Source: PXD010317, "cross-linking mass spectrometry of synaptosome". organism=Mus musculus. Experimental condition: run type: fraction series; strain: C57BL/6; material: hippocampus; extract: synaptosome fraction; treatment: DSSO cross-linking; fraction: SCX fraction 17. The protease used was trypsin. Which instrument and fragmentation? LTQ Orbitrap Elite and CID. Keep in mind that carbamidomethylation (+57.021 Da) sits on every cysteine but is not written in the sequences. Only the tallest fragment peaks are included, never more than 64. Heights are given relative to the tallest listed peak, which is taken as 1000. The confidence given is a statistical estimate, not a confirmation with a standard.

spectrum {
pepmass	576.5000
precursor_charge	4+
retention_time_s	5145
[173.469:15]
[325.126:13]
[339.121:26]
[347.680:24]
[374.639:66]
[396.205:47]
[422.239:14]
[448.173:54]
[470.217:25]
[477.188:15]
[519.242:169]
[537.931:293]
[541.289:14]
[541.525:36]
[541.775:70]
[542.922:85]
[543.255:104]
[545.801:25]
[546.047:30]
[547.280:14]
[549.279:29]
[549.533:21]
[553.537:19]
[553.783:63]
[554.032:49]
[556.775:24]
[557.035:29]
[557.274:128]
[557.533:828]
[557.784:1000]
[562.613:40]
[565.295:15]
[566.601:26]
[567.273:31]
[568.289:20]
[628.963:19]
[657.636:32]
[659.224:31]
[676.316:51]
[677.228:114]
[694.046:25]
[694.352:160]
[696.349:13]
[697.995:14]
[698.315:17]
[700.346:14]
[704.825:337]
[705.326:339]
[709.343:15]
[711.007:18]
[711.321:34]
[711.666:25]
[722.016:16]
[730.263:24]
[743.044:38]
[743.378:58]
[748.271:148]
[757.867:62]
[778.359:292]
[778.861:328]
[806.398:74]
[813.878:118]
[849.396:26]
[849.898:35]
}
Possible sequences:
- DGCSWAAFGDQQETESHHLK (confidence 90%)
Formula: C97H139N29O35S | Neutral mass: 2301.971 Da
Assignments: 470.217 [y12+++]; 519.242 [y13+++]; 542.922 [y14+++]; 543.255 [y14+++ isotope]; 566.601 [y15+++]; 657.636 [y17+++]; 659.224 [b6-H2O]; 676.316 [y11++]; 677.228 [b6]; 704.825 [y12++]; 705.326 [y12++ isotope]; 730.263 [b7-H2O]; 748.271 [b7]; 778.359 [y13++]; 778.861 [y13++ isotope]; 813.878 [y14++]; 849.396 [y15++]; 849.898 [y15++ isotope]